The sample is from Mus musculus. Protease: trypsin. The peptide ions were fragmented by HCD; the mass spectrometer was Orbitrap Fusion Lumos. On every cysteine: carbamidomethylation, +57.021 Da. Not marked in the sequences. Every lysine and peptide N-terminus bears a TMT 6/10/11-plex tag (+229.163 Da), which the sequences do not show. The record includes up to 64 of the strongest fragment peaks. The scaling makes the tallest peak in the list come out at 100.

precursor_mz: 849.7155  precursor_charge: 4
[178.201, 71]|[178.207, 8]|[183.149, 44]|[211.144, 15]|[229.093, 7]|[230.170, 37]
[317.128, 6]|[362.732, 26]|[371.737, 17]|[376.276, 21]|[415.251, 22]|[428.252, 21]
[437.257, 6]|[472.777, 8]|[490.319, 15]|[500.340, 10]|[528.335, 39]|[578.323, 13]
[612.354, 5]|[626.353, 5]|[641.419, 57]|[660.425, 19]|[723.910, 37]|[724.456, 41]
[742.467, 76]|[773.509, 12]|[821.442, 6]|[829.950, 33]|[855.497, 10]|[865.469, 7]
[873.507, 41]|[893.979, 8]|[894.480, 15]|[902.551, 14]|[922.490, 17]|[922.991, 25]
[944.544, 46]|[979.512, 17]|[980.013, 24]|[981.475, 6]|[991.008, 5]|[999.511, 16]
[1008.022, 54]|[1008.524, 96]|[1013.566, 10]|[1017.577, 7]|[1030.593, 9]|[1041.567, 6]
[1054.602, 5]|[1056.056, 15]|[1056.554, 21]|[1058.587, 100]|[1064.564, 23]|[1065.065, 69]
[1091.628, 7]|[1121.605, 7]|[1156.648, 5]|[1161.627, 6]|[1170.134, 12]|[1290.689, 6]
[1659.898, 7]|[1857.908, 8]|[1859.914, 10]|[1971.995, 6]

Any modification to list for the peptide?
Modifications to report: none.

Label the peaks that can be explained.
376.276 → y1
490.319 → y2
660.425 → y4
773.509 → y5
902.551 → y6
1017.577 → y7
723.910 → y11++
829.950 → y13++
865.469 → y14++
893.979 → y15++
922.490 → y16++
979.512 → y17++
1008.022 → y18++
1064.564 → y19++
415.251 → b2
528.335 → b3
641.419 → b4
742.467 → b5
873.507 → b6
944.544 → b7
1058.587 → b8
1156.648 → y8-NH3
821.442 → y13-NH3++
999.511 → y18-NH3++
1056.056 → y19-NH3++
724.456 → b5-H2O
855.497 → b6-H2O
1041.567 → b8-NH3
500.340 → a3
1030.593 → a8
183.149 → int(PI-CO)
211.144 → int(PI)
229.093 → int(GNG)
317.128 → int(MAN)
230.170 → whole tag
894.480 → y15++ M+1
922.991 → y16++ M+1
980.013 → y17++ M+1
1008.524 → y18++ M+1
1056.554 → y19-NH3++ M+1

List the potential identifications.
GQILTMANPIIGNGGAPDTTARDELGLNK [secure, 99%]

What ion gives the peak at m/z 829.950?
Ion y13++ is the peak at m/z 829.950: the last 13 residues (PDTTARDELGLNK), charge 2+.